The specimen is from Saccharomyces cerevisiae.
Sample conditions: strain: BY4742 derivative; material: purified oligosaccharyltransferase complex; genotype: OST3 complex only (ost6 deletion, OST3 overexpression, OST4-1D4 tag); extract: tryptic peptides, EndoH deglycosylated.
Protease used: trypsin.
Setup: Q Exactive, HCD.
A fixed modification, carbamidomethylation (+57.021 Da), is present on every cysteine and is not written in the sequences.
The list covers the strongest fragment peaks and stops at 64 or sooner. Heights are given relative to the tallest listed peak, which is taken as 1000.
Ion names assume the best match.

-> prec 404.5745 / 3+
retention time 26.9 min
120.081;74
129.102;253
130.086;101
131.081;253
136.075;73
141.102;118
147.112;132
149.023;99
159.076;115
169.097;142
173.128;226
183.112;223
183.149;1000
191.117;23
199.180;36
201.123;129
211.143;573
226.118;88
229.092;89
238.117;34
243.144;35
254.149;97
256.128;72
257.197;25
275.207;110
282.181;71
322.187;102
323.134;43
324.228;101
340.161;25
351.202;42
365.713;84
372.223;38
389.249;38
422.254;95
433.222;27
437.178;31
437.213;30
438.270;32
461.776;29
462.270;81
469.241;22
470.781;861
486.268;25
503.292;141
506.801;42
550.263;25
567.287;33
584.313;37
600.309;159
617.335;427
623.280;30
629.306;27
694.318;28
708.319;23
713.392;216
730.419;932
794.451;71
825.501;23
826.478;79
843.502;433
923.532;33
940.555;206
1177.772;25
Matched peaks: 147.112 y1, 275.207 y2, 389.249 y3, 503.292 y4, 617.335 y5, 730.419 y6, 365.713 y6++, 843.502 y7, 422.254 y7++, 940.555 y8, 470.781 y8++, 201.123 b2, 129.102 y1-H2O, 130.086 y1-NH3, 257.197 y2-H2O, 372.223 y3-NH3, 486.268 y4-NH3, 600.309 y5-NH3, 713.392 y6-NH3, 826.478 y7-NH3, 923.532 y8-NH3, 462.270 y8-NH3++, 183.112 b2-H2O, 254.149 b3-H2O, 351.202 b4-H2O, 173.128 a2, 131.081 SA-CO internal, 141.102 AP-CO internal, 159.076 SA internal, 169.097 AP internal, 183.149 PL-CO internal, 211.143 PL internal, 229.092 NN internal, 238.117 SAP-H2O internal, 243.144 NK internal, 256.128 SAP internal, 282.181 APL internal, 324.228 PLL internal, 438.270 PLLN internal
Top candidate: ISAPLLNNNKK
ID confidence: confident, 99%
Elemental formula: C53H94N16O16
Theoretical neutral mass: 1210.7034 Da
Explained intensity: 88%
Protein match: Vacuolar segregation protein 7 (VAC7, P53950)
Protein positions: 493-503
Organism: Saccharomyces cerevisiae
Precursor neutral mass: 1210.702 Da
Residues the ladder does not order: I1-S2